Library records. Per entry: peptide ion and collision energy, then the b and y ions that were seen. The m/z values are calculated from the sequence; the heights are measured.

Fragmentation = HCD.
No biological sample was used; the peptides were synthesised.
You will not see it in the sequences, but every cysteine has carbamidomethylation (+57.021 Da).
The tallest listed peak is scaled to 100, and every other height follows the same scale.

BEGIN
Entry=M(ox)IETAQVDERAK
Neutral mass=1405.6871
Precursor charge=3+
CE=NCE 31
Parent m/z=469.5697
[147.11, 13] y1
[187.63, 3] y3²⁺
[218.15, 3] y2
[252.15, 29] y4²⁺
[261.13, 18] b2
[309.66, 13] y5²⁺
[359.20, 18] y6²⁺
[374.25, 11] y3
[390.17, 15] b3
[423.23, 16] y7²⁺
[458.75, 29] y8²⁺
[491.22, 11] b4
[503.29, 52] y4
[509.27, 39] y9²⁺
[562.25, 7] b5
[573.79, 62] y10²⁺
[618.32, 100] y5
[630.33, 14] y11²⁺
[690.31, 5] b6
[717.39, 52] y6
[845.45, 13] y7
[916.48, 7] y8
[1017.53, 3] y9
END

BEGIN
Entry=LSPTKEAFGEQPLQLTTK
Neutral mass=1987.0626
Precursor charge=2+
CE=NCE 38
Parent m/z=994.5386
[147.11, 26] y1
[201.12, 6] b2
[248.16, 37] y2
[298.18, 5] b3
[349.21, 54] y3
[462.29, 41] y4
[590.35, 35] y5
[656.36, 29] b6
[703.43, 3] y6
[727.40, 14] b7
[795.43, 5] y14²⁺
[800.49, 100] y7
[874.47, 3] b8
[894.48, 5] y16²⁺
[928.55, 6] y8
[1057.59, 4] y9
[1060.53, 4] b10
[1114.61, 40] y10
[1188.59, 12] b11
[1261.68, 25] y11
[1332.72, 23] y12
[1461.76, 9] y13
END

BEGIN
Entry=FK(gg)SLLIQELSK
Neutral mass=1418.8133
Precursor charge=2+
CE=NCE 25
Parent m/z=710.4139
[147.11, 3] y1
[234.14, 10] y2
[347.23, 5] y3
[390.21, 35] b2
[476.27, 6] y4
[477.25, 12] b3
[537.30, 2] b8²⁺
[590.33, 7] b4
[604.33, 17] y5
[636.88, 16] y10²⁺
[703.41, 13] b5
[717.41, 21] y6
[816.50, 11] b6
[830.50, 18] y7
[943.58, 20] y8
[944.56, 8] b7
[1030.61, 100] y9
[1073.60, 5] b8
[1186.68, 5] b9
[1272.75, 2] y10
[1273.72, 2] b10
END

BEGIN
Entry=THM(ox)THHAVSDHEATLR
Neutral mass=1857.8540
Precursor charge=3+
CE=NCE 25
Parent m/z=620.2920
[239.11, 46] b2
[363.70, 22] y6²⁺
[381.16, 22] b6²⁺
[386.15, 12] b3
[416.68, 24] b7²⁺
[460.29, 12] y4
[464.73, 9] y8²⁺
[466.21, 31] b8²⁺
[509.73, 7] b9²⁺
[549.78, 14] y10²⁺
[567.24, 20] b10²⁺
[589.33, 12] y5
[618.31, 28] y11²⁺
[686.84, 13] y12²⁺
[700.29, 19] b12²⁺
[726.39, 13] y6
[737.36, 31] y13²⁺
[761.31, 8] b6
[810.88, 100] y14²⁺
[928.45, 21] y8
[1027.52, 13] y9
[1133.48, 7] b10
END

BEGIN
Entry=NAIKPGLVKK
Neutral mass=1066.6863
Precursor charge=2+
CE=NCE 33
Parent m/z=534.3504
[147.11, 25] y1
[186.09, 62] b2
[275.21, 25] y2
[299.17, 43] b3
[321.22, 2] y6²⁺
[374.28, 6] y3
[385.27, 7] y7²⁺
[441.81, 6] y8²⁺
[477.33, 11] y9²⁺
[487.36, 2] y4
[524.32, 2] b5
[544.38, 6] y5
[641.43, 100] y6
[694.42, 5] b7
[769.53, 48] y7
[793.49, 9] b8
[882.61, 22] y8
[921.59, 5] b9
[953.65, 2] y9
END